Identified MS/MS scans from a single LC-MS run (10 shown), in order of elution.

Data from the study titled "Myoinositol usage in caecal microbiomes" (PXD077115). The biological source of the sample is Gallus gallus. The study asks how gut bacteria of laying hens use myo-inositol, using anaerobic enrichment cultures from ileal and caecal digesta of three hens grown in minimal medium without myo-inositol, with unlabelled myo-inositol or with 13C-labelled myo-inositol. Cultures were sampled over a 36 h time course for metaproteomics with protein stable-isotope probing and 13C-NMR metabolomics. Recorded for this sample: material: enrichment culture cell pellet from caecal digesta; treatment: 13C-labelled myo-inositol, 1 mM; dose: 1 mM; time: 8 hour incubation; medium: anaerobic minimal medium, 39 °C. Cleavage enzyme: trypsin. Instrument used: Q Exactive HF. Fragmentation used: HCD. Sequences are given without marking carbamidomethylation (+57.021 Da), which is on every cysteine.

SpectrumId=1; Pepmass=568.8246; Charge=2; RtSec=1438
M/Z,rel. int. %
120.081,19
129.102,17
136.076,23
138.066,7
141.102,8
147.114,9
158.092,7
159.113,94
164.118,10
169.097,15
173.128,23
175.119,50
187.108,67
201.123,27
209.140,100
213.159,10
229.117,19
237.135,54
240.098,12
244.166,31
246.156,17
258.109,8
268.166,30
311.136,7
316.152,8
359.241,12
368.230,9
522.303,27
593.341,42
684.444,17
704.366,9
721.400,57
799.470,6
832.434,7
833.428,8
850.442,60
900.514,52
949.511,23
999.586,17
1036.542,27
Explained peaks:
| m/z | ion |
|---|---|
| 175.119 | y1 |
| 684.444 | y6 |
| 799.470 | y7 |
| 900.514 | y8 |
| 999.586 | y9 |
| 237.135 | b2 |
| 158.092 | y1-NH3 |
| 368.230 | y3-NH3 |
| 209.140 | a2 |
| 316.152 | internal-VTD |
Assignment: HVTDVSLPLR
Match probability: 99%
Other candidates: none close
Explained intensity: 31%
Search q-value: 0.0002
Organism: Gallus gallus
Order not shown by the fragments: V5-L9

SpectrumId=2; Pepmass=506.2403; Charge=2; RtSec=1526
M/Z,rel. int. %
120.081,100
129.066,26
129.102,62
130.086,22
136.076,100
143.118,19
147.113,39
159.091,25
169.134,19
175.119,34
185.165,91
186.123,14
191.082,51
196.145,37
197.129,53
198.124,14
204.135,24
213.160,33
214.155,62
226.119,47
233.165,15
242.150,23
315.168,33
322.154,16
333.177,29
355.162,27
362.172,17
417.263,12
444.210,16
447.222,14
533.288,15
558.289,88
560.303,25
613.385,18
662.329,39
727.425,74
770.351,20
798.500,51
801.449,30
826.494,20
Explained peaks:
| m/z | ion |
|---|---|
| 175.119 | y1 |
| 533.288 | y4 |
| 662.329 | y5 |
| 322.154 | a2 |
| 136.076 | immonium Y |
| 159.091 | immonium W |
Assignment: YWEMVQR
Match probability: 95%
Other candidates: none close
Explained intensity: 16%
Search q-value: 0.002
Organism: Gallus gallus
Order not shown by the fragments: Y1-W2, M4-Q6

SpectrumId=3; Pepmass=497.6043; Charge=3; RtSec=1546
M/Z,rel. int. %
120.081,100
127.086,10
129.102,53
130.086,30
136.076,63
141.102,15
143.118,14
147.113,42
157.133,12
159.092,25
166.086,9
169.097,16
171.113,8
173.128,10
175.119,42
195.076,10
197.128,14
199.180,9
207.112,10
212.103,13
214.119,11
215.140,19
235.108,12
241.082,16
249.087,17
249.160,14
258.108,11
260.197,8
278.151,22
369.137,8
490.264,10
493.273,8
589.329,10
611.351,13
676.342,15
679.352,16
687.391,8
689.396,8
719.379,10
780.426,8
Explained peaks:
| m/z | ion |
|---|---|
| 147.113 | y1 |
| 260.197 | y2 |
| 611.351 | y5 |
| 212.103 | b2 |
| 129.102 | y1-H2O |
| 130.086 | y1-NH3 |
| 195.076 | b2-NH3 |
Assignment: NPAVQQEIHDVIK
Match probability: 90%
Other candidates: none close
Explained intensity: 23%
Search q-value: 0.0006
Organism: Gallus gallus
Order not shown by the fragments: N1-P2, A3-I8, H9-V11

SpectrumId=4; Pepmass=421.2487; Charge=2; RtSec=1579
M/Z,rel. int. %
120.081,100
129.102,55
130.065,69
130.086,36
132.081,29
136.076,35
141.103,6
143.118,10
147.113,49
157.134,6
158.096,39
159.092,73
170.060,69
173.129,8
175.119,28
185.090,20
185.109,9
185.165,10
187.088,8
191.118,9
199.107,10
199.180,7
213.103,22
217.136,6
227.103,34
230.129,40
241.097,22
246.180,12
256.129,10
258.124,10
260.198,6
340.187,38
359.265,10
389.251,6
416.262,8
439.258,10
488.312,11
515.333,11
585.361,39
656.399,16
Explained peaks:
| m/z | ion |
|---|---|
| 175.119 | y1 |
| 416.262 | y4 |
| 515.333 | y5 |
| 185.090 | b2 |
| 256.129 | b3 |
Assignment: [Acetyl]-AAAAVAAVR
Match probability: 90%
Other candidates: none close
Explained intensity: 8%
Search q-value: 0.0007
Organism: Gallus gallus
Order not shown by the fragments: A1-A2, A6-V8

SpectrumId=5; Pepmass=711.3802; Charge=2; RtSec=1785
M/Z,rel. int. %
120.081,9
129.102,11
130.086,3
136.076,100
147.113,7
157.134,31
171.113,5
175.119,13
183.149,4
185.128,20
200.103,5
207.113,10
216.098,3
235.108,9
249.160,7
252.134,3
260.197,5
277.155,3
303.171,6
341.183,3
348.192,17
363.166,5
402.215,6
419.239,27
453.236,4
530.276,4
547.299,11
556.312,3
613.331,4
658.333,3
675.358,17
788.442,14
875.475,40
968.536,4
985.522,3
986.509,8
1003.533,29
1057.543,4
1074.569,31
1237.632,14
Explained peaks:
| m/z | ion |
|---|---|
| 175.119 | y1 |
| 419.239 | y3 |
| 547.299 | y4 |
| 675.358 | y5 |
| 788.442 | y6 |
| 1074.569 | y9 |
| 1237.632 | y10 |
| 185.128 | b2 |
| 348.192 | b3 |
| 402.215 | y3-NH3 |
| 530.276 | y4-NH3 |
| 658.333 | y5-NH3 |
| 1057.543 | y9-NH3 |
| 157.134 | a2 |
| 200.103 | internal-AQ |
| 207.113 | internal-YA-CO |
| 216.098 | internal-QS |
| 235.108 | internal-YA |
| 249.160 | internal-LY-CO |
| 277.155 | internal-LY |
| 363.166 | internal-YAQ |
| 120.081 | immonium F |
| 136.076 | immonium Y |
Assignment: ALYAQSLQQPFR
Match probability: 99%
Other candidates: none close
Explained intensity: 72%
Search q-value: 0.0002
Organism: Gallus gallus
Order not shown by the fragments: A1-L2, A4-S6, P10-F11

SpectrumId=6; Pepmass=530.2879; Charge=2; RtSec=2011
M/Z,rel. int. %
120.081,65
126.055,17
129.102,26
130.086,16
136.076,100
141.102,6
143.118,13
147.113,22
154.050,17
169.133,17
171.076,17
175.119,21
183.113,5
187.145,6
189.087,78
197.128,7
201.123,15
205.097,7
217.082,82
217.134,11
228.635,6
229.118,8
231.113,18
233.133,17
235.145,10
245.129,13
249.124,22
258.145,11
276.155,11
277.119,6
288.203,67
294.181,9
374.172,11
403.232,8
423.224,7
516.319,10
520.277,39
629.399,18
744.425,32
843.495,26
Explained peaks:
| m/z | ion |
|---|---|
| 175.119 | y1 |
| 288.203 | y2 |
| 403.232 | y3 |
| 516.319 | y4 |
| 629.399 | y5 |
| 744.425 | y6 |
| 843.495 | y7 |
| 217.082 | b2 |
| 189.087 | a2 |
Assignment: SEVDLLDIR
Match probability: 99%
Other candidates: none close
Explained intensity: 38%
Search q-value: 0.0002
Order not shown by the fragments: S1-E2

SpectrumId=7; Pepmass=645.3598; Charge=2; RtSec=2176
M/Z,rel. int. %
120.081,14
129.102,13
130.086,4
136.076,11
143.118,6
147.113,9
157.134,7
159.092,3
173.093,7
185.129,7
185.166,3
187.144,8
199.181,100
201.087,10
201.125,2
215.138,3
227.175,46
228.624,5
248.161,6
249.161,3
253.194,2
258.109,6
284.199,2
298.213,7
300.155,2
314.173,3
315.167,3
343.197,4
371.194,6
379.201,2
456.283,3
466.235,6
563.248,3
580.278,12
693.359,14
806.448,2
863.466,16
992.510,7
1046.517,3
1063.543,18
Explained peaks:
| m/z | ion |
|---|---|
| 147.113 | y1 |
| 248.161 | y2 |
| 379.201 | y3 |
| 466.235 | y4 |
| 580.278 | y5 |
| 693.359 | y6 |
| 806.448 | y7 |
| 863.466 | y8 |
| 992.510 | y9 |
| 1063.543 | y10 |
| 227.175 | b2 |
| 298.213 | b3 |
| 129.102 | y1-H2O |
| 130.086 | y1-NH3 |
| 563.248 | y5-NH3 |
| 1046.517 | y10-NH3 |
| 199.181 | a2 |
| 157.134 | internal-LA-CO |
| 173.093 | internal-AE-CO |
| 185.129 | internal-LA |
| 201.087 | internal-AE |
| 258.109 | internal-AEG |
| 284.199 | internal-GII |
| 300.155 | internal-EGI |
| 314.173 | internal-LAE |
| 315.167 | internal-INS |
| 371.194 | internal-LAEG |
Assignment: LLAEGIINSMTK
Match probability: 99%
Other candidates: none close
Explained intensity: 83%
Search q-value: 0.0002
Order not shown by the fragments: none

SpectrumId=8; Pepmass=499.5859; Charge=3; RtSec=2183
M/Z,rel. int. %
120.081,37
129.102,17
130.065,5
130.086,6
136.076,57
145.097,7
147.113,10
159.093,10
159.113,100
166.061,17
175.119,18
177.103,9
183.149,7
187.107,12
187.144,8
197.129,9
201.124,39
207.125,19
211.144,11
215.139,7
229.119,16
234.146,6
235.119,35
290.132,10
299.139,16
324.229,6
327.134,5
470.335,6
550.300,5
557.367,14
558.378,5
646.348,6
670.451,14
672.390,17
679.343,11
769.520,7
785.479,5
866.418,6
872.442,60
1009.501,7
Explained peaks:
| m/z | ion |
|---|---|
| 175.119 | y1 |
| 646.348 | y4 |
| 872.442 | y6 |
| 1009.501 | y7 |
| 187.107 | b2 |
| 159.113 | a2 |
| 120.081 | immonium F |
| 159.093 | immonium W |
Assignment: SVGFPHPEWVWR
Match probability: 90%
Other candidates: none close
Explained intensity: 38%
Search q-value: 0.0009
Organism: Gallus gallus
Order not shown by the fragments: S1-V2, G3-P5, P7-E8, W9-W11

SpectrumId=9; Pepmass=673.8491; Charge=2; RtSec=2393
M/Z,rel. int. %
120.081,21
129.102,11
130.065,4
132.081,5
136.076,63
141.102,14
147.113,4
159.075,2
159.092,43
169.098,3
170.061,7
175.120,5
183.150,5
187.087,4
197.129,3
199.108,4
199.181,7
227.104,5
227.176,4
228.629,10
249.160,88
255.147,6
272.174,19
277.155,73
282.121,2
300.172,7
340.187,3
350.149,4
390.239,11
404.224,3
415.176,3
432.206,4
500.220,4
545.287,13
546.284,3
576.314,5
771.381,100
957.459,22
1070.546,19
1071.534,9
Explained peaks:
| m/z | ion |
|---|---|
| 175.120 | y1 |
| 272.174 | y2 |
| 432.206 | y3 |
| 545.287 | y4 |
| 771.381 | y6 |
| 957.459 | y7 |
| 1070.546 | y8 |
| 277.155 | b2 |
| 390.239 | b3 |
| 576.314 | b4 |
| 255.147 | y2-NH3 |
| 415.176 | y3-NH3 |
| 249.160 | a2 |
| 199.108 | internal-PE-CO |
| 199.181 | internal-IL-CO |
| 227.104 | internal-PE |
| 227.176 | internal-IL |
| 300.172 | internal-LW |
| 340.187 | internal-PEI |
| 500.220 | internal-PEIC |
| 136.076 | immonium Y |
| 159.092 | immonium W |
Assignment: YILWPEICPR
Match probability: 99%
Other candidates: none close
Explained intensity: 82%
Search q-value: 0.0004
Order not shown by the fragments: Y1-I2, P5-E6

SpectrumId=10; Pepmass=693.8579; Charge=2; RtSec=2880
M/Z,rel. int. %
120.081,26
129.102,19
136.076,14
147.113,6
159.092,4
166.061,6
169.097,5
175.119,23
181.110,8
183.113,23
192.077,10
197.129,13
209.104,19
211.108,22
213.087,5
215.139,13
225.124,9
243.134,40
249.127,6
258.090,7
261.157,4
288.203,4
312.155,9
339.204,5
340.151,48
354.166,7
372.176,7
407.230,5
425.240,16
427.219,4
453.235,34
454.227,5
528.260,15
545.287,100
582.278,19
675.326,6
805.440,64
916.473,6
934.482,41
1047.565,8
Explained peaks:
| m/z | ion |
|---|---|
| 175.119 | y1 |
| 288.203 | y2 |
| 545.287 | y4 |
| 805.440 | y6 |
| 934.482 | y7 |
| 1047.565 | y8 |
| 211.108 | b2 |
| 340.151 | b3 |
| 453.235 | b4 |
| 582.278 | b5 |
| 528.260 | y4-NH3 |
| 675.326 | y5-NH3 |
| 916.473 | y7-H2O |
| 183.113 | a2 |
| 312.155 | a3 |
| 425.240 | a4 |
| 215.139 | internal-EL-CO |
| 225.124 | internal-EL-H2O |
| 243.134 | internal-EL |
| 258.090 | internal-PC |
| 354.166 | internal-ELE-H2O |
| 372.176 | internal-ELE |
| 120.081 | immonium F |
Assignment: [Gln->pyro-Glu]-QVELELFPCLR
Match probability: 99%
Other candidates: none close
Explained intensity: 80%
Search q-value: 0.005
Organism: Gallus gallus
Order not shown by the fragments: Q1-V2, L6-F7, P8-C9